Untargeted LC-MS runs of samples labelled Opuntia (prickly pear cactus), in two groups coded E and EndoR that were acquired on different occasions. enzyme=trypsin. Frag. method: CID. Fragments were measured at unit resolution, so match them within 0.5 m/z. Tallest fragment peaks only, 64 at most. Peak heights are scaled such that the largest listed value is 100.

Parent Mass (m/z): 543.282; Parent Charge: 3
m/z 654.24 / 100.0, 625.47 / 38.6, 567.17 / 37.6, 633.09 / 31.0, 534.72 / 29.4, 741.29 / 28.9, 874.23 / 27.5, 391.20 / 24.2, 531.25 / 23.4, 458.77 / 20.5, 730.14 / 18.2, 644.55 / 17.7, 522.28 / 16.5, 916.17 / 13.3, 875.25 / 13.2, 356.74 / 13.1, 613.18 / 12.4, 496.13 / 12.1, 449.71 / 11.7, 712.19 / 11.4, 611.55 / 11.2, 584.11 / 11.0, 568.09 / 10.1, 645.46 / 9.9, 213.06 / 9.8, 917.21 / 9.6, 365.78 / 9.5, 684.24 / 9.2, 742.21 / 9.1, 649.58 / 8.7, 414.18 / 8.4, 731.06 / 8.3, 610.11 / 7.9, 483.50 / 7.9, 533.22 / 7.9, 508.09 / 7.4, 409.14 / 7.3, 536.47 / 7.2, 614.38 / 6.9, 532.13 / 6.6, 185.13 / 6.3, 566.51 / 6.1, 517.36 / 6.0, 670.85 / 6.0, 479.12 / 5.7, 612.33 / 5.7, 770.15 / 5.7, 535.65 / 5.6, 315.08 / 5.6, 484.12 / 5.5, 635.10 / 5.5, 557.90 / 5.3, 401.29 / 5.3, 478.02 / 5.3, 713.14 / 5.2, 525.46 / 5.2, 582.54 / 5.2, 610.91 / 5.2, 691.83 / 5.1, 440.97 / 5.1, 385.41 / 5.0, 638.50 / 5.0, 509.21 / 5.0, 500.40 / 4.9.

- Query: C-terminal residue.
  That is lysine (K).

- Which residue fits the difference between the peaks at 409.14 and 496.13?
  The interval measures 86.99 and matches serine (S), residue mass 87.03.

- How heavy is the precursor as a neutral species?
  1626.824 Da, from (m/z − 1.00728) × 3.

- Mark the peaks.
  y3 409.14
y4 496.13
y5 567.17
y6 730.14
y6++ 365.78
y7++ 401.29
y8 916.17
y8++ 458.77
y9++ 508.09
b6 613.18
b7++ 356.74
b8++ 414.18
b10++ 531.25
b12++ 610.11
b13++ 691.83
y4-NH3 479.12
b10-H2O++ 522.28
b9++ or y8-H2O++ 449.71
b7 or y6-H2O 712.19
b14++ or y14-H2O++ 741.29
y5 M+1 568.09
y6 M+1 731.06
y8 M+1 917.21

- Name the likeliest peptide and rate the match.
  KAGQDLVDAYASYVK
Probability: 0.99
Could also be: none found